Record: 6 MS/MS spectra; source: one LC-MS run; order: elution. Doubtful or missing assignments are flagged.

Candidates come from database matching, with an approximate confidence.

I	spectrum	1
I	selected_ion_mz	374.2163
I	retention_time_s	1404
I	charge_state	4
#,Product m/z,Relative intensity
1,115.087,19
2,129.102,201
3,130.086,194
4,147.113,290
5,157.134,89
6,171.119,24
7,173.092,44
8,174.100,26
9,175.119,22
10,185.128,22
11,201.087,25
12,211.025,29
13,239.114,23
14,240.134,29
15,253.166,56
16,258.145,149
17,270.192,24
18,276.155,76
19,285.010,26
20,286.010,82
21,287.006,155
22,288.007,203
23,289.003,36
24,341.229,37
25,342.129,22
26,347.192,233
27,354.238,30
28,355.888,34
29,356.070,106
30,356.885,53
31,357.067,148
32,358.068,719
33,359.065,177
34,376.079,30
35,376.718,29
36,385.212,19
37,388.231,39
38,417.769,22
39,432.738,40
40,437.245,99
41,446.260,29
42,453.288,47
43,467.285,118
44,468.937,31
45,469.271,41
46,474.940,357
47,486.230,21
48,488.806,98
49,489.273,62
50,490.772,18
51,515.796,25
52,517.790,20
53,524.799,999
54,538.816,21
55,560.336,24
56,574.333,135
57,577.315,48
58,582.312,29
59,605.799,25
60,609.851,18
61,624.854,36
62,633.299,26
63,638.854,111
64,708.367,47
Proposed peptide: ALRPIRPEDVAEK, 0.99
Mods: none
Mass error: -0.1 ppm
Fragment matches: 147.113 (y1); 276.155 (y2); 347.192 (y3); 174.100 (y3++); 446.260 (y4); 577.315 (y10++); 385.212 (y10+++); 437.245 (y11+++); 474.940 (y12+++); 185.128 (b2); 341.229 (b3); 171.119 (b3++); 354.238 (b6++); 467.285 (b8++); 524.799 (b9++); 574.333 (b10++); 609.851 (b11++); 129.102 (y1-H2O); 130.086 (y1-NH3); 258.145 (y2-H2O); 515.796 (b9-H2O++); 157.134 (a2); 173.092 (internal AE-CO); 201.087 (internal AE); 270.192 (internal LR); 342.129 (internal PED); 708.367 (internal PIRPED)

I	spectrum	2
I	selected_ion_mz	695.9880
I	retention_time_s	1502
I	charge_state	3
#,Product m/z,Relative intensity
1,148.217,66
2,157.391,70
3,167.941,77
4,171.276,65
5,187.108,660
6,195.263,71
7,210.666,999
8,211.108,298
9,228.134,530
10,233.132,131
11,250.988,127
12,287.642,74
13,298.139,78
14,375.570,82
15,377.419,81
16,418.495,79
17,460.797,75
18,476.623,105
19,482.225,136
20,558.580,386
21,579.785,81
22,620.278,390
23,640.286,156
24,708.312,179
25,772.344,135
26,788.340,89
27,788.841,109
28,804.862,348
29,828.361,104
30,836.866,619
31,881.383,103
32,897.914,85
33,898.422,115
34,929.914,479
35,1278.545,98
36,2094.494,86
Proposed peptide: VQPPASEPM[+15.9949]HGMNIHQEPA, 0.35; or VQPPASEPMHGM[+15.9949]NIHQEPA, 0.25
Fragment matches (first sequence): 187.108 (y2); 881.383 (y16++); 929.914 (y17++); 620.278 (y17+++); 228.134 (b2); 298.139 (y3-H2O); 788.340 (y14-H2O++); 897.914 (y17-CH4SO++); 211.108 (b2-NH3); 482.225 (internal PPASE); 788.841 (y14-H2O++ isotope); 898.422 (y17-CH4SO++ isotope)

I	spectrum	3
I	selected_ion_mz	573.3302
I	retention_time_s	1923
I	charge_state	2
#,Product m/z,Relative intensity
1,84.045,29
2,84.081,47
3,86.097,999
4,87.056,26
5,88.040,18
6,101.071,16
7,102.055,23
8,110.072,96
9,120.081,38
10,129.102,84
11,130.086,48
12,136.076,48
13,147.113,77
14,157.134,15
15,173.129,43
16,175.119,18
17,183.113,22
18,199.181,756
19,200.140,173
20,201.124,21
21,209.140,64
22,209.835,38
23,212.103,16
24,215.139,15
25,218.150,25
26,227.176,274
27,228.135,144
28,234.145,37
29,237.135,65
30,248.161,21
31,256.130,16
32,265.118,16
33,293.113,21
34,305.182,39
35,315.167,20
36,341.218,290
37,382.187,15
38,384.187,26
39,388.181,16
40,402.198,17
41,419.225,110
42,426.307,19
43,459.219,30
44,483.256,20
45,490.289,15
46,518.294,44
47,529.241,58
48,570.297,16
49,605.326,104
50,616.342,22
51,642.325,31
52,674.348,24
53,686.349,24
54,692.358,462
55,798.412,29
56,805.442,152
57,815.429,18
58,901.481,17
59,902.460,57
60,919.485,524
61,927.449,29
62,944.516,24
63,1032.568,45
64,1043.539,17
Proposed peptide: IINISSVNASK, 0.99
Mods: none
Mass error: +0.6 ppm
Fragment matches: 147.113 (y1); 234.145 (y2); 305.182 (y3); 419.225 (y4); 518.294 (y5); 605.326 (y6); 692.358 (y7); 805.442 (y8); 919.485 (y9); 1032.568 (y10); 227.176 (b2); 341.218 (b3); 129.102 (y1-H2O); 130.086 (y1-NH3); 402.198 (y4-NH3); 674.348 (y7-H2O); 901.481 (y9-H2O); 902.460 (y9-NH3); 199.181 (a2); 173.129 (internal IS-CO); 183.113 (internal IS-H2O); 200.140 (internal IN-CO); 201.124 (internal IS); 228.135 (internal IN); 315.167 (internal NIS); 388.181 (internal SSVN); 84.081 (immonium K-NH3); 86.097 (immonium L/I); 87.056 (immonium N)

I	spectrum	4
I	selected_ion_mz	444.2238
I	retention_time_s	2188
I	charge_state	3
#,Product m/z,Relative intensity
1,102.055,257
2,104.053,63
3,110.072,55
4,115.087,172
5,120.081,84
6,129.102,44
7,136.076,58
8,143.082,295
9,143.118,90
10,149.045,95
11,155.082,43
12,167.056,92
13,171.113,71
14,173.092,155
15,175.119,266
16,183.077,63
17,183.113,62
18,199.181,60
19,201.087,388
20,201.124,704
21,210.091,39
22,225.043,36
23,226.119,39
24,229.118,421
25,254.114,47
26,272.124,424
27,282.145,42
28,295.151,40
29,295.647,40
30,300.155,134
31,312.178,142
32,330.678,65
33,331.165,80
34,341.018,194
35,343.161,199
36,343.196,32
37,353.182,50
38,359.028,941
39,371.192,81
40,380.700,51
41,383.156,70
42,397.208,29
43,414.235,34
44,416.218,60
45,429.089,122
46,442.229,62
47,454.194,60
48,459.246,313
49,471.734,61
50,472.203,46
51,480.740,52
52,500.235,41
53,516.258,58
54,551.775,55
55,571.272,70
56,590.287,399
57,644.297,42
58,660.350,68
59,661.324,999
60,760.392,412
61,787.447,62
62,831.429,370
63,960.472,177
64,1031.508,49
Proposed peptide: VEAAEAVAMFHR, 0.99
Mods: none
Mass error: -0.3 ppm
Fragment matches: 175.119 (y1); 312.178 (y2); 459.246 (y3); 590.287 (y4); 295.647 (y4++); 661.324 (y5); 331.165 (y5++); 760.392 (y6); 380.700 (y6++); 831.429 (y7); 416.218 (y7++); 960.472 (y8); 480.740 (y8++); 1031.508 (y9); 516.258 (y9++); 551.775 (y10++); 229.118 (b2); 300.155 (b3); 371.192 (b4); 500.235 (b5); 571.272 (b6); 295.151 (y2-NH3); 644.297 (y5-NH3); 471.734 (y8-H2O++); 282.145 (b3-H2O); 353.182 (b4-H2O); 201.124 (a2); 343.196 (a4); 115.087 (internal AA-CO); 143.082 (internal AA); 143.118 (internal AV-CO); 171.113 (internal AV); 173.092 (internal EA-CO); 183.077 (internal EA-H2O); 201.087 (internal EA); 254.114 (internal EAA-H2O); 272.124 (internal EAA); 343.161 (internal AAEA); 102.055 (immonium E); 104.053 (immonium M); 110.072 (immonium H); 120.081 (immonium F)

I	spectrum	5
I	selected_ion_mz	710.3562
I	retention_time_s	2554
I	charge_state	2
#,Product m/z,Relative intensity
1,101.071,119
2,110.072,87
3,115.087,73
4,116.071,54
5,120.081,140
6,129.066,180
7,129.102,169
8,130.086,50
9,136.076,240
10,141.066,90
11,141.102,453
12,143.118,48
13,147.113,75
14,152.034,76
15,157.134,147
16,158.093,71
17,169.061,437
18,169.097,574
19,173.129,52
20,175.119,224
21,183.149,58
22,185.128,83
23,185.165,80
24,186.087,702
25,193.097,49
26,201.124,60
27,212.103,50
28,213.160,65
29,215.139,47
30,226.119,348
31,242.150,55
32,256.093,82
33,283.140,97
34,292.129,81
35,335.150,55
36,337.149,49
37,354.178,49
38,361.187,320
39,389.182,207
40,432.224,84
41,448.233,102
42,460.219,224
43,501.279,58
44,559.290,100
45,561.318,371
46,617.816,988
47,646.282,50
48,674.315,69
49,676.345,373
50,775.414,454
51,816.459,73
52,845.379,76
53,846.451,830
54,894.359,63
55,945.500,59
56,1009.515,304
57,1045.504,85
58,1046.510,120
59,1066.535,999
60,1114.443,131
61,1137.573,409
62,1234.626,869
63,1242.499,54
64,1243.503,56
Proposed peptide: GQPAGYAVDLC[+57.0215]LR, 0.99
Mods: carbamidomethylation on C11
Mass error: +0.1 ppm
Fragment matches: 175.119 (y1); 448.233 (y3); 561.318 (y4); 676.345 (y5); 775.414 (y6); 846.451 (y7); 1009.515 (y8); 1066.535 (y9); 1137.573 (y10); 1234.626 (y11); 617.816 (y11++); 186.087 (b2); 283.140 (b3); 354.178 (b4); 169.061 (b2-NH3); 337.149 (b4-NH3); 158.093 (a2); 129.066 (internal AG); 141.102 (internal PA-CO); 169.097 (internal PA); 226.119 (internal QP); 292.129 (internal AGY); 389.182 (internal PAGY); 460.219 (internal PAGYA); 559.290 (internal PAGYAV); 101.071 (immonium Q); 136.076 (immonium Y)
Likely interfering peptide: M[+15.9949]QEQLAQIEVEGQSGAGLVK (3+), giving 147.113 (y1); 646.282 (b5); 816.459 (y9); 845.379 (b7); 945.500 (y10)

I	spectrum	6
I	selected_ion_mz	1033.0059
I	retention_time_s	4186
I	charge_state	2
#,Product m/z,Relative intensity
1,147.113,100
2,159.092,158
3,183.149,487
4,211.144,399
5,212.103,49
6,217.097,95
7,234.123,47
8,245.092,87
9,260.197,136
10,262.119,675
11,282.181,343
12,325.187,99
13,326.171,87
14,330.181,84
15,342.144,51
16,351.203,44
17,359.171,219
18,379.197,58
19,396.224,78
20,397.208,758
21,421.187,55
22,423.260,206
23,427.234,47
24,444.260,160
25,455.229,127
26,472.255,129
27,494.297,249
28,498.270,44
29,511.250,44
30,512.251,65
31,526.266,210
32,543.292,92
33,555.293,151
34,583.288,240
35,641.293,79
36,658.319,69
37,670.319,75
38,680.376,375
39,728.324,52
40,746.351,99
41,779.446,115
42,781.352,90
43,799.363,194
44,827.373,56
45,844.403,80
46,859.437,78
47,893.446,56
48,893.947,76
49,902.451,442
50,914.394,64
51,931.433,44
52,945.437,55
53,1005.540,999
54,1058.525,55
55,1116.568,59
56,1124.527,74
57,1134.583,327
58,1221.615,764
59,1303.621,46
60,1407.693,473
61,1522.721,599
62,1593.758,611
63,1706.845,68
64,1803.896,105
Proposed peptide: FNPLADWSEPEVWAYLK, 0.98
Mods: none
Mass error: -1.0 ppm
Fragment matches: 147.113 (y1); 260.197 (y2); 423.260 (y3); 494.297 (y4); 680.376 (y5); 779.446 (y6); 1005.540 (y8); 1134.583 (y9); 1221.615 (y10); 1407.693 (y11); 1522.721 (y12); 1593.758 (y13); 1706.845 (y14); 1803.896 (y15); 902.451 (y15++); 262.119 (b2); 359.171 (b3); 472.255 (b4); 543.292 (b5); 658.319 (b6); 844.403 (b7); 931.433 (b8); 1116.568 (y9-H2O); 893.446 (y15-H2O++); 245.092 (b2-NH3); 342.144 (b3-NH3); 455.229 (b4-NH3); 526.266 (b5-NH3); 641.293 (b6-NH3); 827.373 (b7-NH3); 234.123 (a2); 444.260 (a4); 183.149 (internal PL-CO); 211.144 (internal PL); 212.103 (internal NP); 282.181 (internal PLA); 325.187 (internal NPL); 326.171 (internal PEV); 396.224 (internal NPLA); 397.208 (internal PLAD); 421.187 (internal WAY); 512.251 (internal PEVW); 583.288 (internal PLADW); 670.319 (internal PLADWS); 746.351 (internal PEVWAY); 159.092 (immonium W); 893.947 (y15-H2O++ isotope)

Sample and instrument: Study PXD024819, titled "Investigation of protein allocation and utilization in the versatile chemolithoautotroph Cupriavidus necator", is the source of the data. organism=Cupriavidus necator H16. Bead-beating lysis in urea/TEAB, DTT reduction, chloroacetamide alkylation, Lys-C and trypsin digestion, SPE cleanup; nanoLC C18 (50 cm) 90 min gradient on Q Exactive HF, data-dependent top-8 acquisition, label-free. Recorded for this sample: strain: H16 (DSM 428); genome: GCA_000009285.2; material: whole cells; setting: chemostat steady state; medium: minimal medium, ammonium limitation (fructose carbon source); dilution rate: 0.20 per hour. For digestion, trypsin was used. The peptide ions were fragmented by HCD; the mass spectrometer was Q Exactive HF.